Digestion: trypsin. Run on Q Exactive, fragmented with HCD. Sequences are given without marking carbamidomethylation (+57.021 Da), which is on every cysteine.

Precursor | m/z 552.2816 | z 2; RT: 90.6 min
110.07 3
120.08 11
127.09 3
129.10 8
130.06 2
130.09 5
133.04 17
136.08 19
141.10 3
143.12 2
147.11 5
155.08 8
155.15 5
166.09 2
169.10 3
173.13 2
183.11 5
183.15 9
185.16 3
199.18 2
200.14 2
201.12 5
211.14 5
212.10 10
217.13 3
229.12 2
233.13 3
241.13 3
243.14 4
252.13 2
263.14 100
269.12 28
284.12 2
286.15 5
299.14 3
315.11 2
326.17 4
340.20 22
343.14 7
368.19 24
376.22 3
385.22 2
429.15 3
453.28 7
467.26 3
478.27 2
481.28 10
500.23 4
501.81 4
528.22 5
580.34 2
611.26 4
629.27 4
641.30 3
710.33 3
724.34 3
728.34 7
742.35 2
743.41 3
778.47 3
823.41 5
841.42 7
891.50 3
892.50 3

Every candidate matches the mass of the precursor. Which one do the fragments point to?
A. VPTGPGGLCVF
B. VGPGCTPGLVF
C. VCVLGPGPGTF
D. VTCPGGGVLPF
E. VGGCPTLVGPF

D

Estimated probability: 99%
Labelled peaks: y1 at 166.09, y2 at 263.14, y3 at 376.22, y8 at 743.41, b2 at 201.12, b7 at 629.27, b8 at 728.34, b9 at 841.42, b2-H2O at 183.11, b3-H2O at 343.14, b7-H2O at 611.26, b8-H2O at 710.33, b9-H2O at 823.41, a2 at 173.13, int PGG at 212.10, int PGGG at 269.12, int CPG at 315.11, int PGGGV at 368.19, int PGGGVL at 481.28, Imm-F at 120.08, Imm-C(cam) at 133.04